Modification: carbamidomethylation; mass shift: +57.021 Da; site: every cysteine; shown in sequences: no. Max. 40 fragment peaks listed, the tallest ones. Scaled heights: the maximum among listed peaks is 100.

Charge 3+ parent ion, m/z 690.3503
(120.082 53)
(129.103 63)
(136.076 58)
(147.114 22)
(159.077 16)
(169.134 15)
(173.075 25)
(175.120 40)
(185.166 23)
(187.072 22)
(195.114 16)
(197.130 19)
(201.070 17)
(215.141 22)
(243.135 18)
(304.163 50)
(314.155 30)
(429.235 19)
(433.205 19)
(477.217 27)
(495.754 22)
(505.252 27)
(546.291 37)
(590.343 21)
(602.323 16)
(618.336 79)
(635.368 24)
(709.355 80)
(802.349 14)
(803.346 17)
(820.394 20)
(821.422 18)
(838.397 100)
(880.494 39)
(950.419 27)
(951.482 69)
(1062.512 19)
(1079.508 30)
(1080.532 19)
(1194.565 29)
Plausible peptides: {"M[Oxidation]VLYLKE[Dehydrated]DQLEYLEER": "40%", "other": "60%"}
Measured neutral mass: 2068.029 Da
Interpreted peaks:
838.397 y6+
709.355 y5+
618.336 b5-H2O+
951.482 y7+
136.076 Imm-Y
304.163 y2+
175.120 y1+
546.291 y4+
1194.565 y9+
505.252 b4-H2O+
215.141 LE-CO internal
495.754 b8++
820.394 y6-H2O+
429.235 b7-H2O++
1062.512 y8-NH3+
433.205 y3+
243.135 LE internal

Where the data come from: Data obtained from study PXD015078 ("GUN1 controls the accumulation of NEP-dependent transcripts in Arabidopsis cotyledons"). Biological source: Arabidopsis thaliana. The sample: strain: Col-0; genotype: wild type; material: seedlings (cotyledons); treatment: none (no lincomycin); time: 6 days after sowing; extract: soluble protein fraction. Peptides were produced with trypsin as the protease. Instrument for these spectra: Q Exactive.